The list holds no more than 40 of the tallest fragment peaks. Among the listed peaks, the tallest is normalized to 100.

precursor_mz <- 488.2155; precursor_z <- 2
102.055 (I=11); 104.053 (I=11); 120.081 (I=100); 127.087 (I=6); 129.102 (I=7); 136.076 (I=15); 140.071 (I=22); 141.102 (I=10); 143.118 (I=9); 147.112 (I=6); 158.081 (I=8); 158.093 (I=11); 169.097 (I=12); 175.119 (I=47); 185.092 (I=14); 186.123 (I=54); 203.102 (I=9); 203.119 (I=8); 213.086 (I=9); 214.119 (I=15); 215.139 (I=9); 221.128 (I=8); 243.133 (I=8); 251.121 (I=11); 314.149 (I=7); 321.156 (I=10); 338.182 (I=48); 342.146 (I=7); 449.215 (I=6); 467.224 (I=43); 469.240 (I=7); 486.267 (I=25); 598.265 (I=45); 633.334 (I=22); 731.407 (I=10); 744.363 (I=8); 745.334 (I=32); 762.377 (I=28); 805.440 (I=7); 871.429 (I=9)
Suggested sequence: ETFMEYR
P(correct): 0.99
Could also be: none
Modified residues: none
Formula: C43H62N10O14S
Calculated monoisotopic mass: 974.4168 Da
Precursor mass error: -0.3 ppm
Bonds covered: 5 of 6
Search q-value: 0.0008
Neutral mass: 974.416 Da
Matched peaks: 102.055 [a1]; 104.053 [imm M]; 120.081 [imm F]; 136.076 [imm Y]; 158.093 [y1-NH3]; 175.119 [y1]; 203.102 [a2]; 213.086 [b2-H2O]; 321.156 [y2-NH3]; 338.182 [y2]; 449.215 [y3-H2O]; 467.224 [y3]; 598.265 [y4]; 745.334 [y5]

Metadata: Organism of origin: Drosophila melanogaster. The protein sample was treated with trypsin for digestion. Tandem mass spectra were obtained on Q Exactive by means of HCD fragmentation.